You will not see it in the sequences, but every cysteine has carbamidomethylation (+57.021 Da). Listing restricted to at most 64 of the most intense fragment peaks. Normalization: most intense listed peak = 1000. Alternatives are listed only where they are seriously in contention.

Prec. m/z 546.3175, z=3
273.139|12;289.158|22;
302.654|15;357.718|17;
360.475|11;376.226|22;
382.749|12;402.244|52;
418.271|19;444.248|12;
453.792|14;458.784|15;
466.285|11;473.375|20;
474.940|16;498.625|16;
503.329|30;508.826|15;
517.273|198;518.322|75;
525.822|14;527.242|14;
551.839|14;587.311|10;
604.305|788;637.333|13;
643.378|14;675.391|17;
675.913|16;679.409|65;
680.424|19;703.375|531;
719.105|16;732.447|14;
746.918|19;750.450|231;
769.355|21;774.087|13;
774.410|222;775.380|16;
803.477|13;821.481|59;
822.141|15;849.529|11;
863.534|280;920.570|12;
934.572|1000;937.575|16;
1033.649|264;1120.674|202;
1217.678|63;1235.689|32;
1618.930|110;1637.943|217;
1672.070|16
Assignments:
ion	m/z
y2	289.158
y5++	302.654
y3	402.244
y8++	444.248
b8-H2O++	458.784
y12+++	474.940
y4	517.273
b10-H2O++	551.839
y5	604.305
y11++	643.378
b5	679.409
y6	703.375
b6-H2O	732.447
b6	750.450
y7	774.410
b7	863.534
b8	934.572
b9	1033.649
b10	1120.674
b11-H2O	1217.678
b11	1235.689
Plausible peptides:
* TLHIK(+86.04)ALAVSDLNR [90%]
Mods: hydroxyisobutyrylation on K5 | Chemical formula: C72H125N21O22 | Calculated monoisotopic mass: 1635.9308 Da | Precursor mass error: -0.1 ppm | Bond coverage: 10 of 13 | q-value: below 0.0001

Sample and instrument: Organism of origin: Mus musculus. Recorded for this sample: material: kidney. Protease: trypsin. MS instrument: timsTOF Pro. Fragment peaks have been charge-reduced to 1+ wherever their charge could be determined.